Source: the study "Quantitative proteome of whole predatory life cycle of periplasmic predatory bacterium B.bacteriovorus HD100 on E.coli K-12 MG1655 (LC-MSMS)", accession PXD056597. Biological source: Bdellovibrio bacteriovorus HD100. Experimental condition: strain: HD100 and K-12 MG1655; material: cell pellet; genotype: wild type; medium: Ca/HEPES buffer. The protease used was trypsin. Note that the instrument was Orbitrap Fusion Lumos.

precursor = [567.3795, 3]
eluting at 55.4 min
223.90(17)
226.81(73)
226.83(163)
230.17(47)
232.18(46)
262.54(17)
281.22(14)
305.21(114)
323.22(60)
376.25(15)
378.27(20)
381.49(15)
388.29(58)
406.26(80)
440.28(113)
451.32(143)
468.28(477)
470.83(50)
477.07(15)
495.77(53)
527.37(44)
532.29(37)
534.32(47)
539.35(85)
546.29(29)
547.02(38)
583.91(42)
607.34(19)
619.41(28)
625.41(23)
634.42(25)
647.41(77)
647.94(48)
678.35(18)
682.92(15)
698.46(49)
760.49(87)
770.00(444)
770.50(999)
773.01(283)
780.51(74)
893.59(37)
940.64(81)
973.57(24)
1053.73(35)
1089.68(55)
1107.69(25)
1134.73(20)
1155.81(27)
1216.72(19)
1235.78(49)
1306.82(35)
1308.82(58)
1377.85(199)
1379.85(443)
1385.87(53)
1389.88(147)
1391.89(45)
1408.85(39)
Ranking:
1. (tmtpro)-TQLLGK(tmtpro)K(tmtpro) (0.90)
Calculated monoisotopic mass: 1699.1178 Da
Precursor mass error: -0.6 ppm
Backbone bonds with an ion: 5 of 6
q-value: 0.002
Protein match: PilZ domain-containing protein (Bd3737, Q6MH26)
Protein's organism: Bdellovibrio bacteriovorus
Order taken from the database: G5-K6
Fragment annotation: {"y1": 451.32, "y3": 940.64, "y3²⁺": 470.83, "y4": 1053.73, "y4²⁺": 527.37, "y5²⁺": 583.91, "y6²⁺": 647.94, "b1": 406.26, "b2": 534.32, "b3": 647.41, "b4": 760.49, "b6²⁺": 625.41, "a1": 378.27, "a3": 619.41, "cleaved tag": 305.21}